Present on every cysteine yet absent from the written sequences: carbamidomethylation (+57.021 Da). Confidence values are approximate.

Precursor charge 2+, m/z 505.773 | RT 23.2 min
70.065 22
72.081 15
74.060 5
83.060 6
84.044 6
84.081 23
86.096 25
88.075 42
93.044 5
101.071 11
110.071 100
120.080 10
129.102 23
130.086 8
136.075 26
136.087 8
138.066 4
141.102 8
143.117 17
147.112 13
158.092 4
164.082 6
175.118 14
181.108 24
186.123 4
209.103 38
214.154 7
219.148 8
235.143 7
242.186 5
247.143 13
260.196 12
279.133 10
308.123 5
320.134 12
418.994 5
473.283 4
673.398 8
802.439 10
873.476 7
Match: HAESIANIR
Estimated probability: 0.99
Not ruled out: n/a
Formula: C42H71N15O14
Calculated mass: 1009.5305 Da
Explained intensity: 43%
Cleavages seen: 5 of 8
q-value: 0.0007
Measured neutral mass: 1009.531 Da
Cleavage: one end was not made by the enzyme
Residues whose order the peaks leave open: S4-I5, A6-I8
Peak identities: immonium E-H2O 84.04; immonium L/I 86.10; immonium H 110.07; y1-NH3 158.09; y1 175.12; a2 181.11; b2 209.10; b3-H2O 320.13; y4 473.28; y6 673.40; y7 802.44; y8 873.48

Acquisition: Cleaved with trypsin. These are HCD spectra.